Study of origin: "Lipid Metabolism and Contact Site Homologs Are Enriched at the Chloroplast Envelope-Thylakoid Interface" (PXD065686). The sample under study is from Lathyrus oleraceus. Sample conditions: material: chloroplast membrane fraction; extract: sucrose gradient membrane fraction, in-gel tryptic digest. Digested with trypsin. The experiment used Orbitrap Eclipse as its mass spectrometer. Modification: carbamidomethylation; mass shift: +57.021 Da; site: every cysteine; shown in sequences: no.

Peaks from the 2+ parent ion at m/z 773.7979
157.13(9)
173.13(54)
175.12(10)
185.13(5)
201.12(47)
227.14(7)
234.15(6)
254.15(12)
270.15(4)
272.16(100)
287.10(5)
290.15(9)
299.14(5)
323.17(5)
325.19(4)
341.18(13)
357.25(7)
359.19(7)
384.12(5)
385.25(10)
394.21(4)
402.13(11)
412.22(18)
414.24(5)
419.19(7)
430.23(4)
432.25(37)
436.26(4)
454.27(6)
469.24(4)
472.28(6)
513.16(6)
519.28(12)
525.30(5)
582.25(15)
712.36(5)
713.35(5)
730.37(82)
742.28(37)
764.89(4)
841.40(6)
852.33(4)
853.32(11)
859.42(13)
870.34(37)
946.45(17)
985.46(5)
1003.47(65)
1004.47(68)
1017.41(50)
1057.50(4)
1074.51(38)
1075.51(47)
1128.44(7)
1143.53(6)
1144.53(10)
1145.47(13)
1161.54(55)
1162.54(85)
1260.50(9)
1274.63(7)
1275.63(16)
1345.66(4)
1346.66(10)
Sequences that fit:
1) DGNDQFQCYEDR [99%]
Mods: only the fixed ones; Formula: C62H87N19O26S; Precursor mass error: +1.4 ppm; Share of listed intensity explained: 20%; Neutral mass: 1545.581 Da; Order not fixed by the main ion series: D1-N3
Fragment matches:
| m/z | ion |
|---|---|
| 1017.41 | y7 |
| 742.28 | y5 |
| 870.34 | y6 |
| 582.25 | y4 |
| 1145.47 | y8 |
| 853.32 | y6-NH3 |
| 402.13 | b4 |
| 175.12 | y1 |
| 1260.50 | y9 |
| 290.15 | y2 |
| 419.19 | y3 |
| 1128.44 | y8-NH3 |
| 513.16 | b5-NH3 |
| 384.12 | b4-H2O |
| 287.10 | b3 |
| 852.33 | y6-H2O |
Probable co-eluting peptide: SLALSAGSEPNSPTSK, charge 2, m/z 773.39; its peaks: b2 201.12, y2 234.15, b3 272.16, b4 385.25, y4 432.25, b5 472.28, y5 519.28, y7 730.37, y8 859.42, y9 946.45, y10 1003.47, y11 1074.51, y12 1161.54, y13 1274.63, y14 1345.66